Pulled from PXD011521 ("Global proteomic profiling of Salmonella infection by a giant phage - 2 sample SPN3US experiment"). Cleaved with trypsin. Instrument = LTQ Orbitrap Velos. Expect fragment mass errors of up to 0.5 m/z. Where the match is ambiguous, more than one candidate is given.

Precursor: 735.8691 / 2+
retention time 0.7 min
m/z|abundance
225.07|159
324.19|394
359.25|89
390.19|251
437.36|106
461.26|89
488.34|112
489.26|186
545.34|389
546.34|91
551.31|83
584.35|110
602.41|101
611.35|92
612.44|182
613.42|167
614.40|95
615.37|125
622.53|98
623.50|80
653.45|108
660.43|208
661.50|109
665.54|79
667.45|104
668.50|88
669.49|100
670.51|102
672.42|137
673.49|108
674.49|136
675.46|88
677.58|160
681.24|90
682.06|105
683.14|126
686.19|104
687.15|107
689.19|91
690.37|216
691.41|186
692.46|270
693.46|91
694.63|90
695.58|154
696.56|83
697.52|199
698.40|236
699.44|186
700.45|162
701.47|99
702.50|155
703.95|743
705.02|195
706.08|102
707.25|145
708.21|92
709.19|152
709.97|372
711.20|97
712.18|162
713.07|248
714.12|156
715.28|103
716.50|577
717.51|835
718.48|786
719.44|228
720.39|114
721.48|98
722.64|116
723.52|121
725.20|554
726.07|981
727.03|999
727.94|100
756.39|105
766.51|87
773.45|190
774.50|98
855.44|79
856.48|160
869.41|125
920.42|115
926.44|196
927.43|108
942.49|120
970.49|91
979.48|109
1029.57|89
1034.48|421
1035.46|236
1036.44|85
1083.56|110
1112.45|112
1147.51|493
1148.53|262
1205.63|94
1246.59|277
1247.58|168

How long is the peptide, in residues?
13 residues in total.

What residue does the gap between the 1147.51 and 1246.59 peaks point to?
For a gap of 99.08, the match is valine (V), with residue mass 99.07.

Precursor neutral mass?
It comes to 1469.724 Da, via (m/z − 1.00728) × 2.

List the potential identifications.
  SHVINM(ox)LDGEALR: 99%

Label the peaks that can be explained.
727.03  precursor-H2O++
1147.51  y_10
1034.48  y_9
324.19  b_3
545.34  y_5
1246.59  y_11
692.46  y_12++
1148.53  y_10 isotope
1035.46  y_9 isotope
698.40  b_6
660.43  y_6
926.44  b_8
773.45  y_7
1247.58  y_11 isotope
225.07  b_2
920.42  y_8
1112.45  b_10
488.34  y_4
661.50  y_6 isotope
927.43  b_8 isotope
437.36  b_4
756.39  y_7-NH3
774.50  y_7 isotope
546.34  y_5 isotope
359.25  y_3
551.31  b_5

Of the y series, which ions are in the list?
y3, y4, y5, y6, y7, y8, y9, y10, y11 and y12.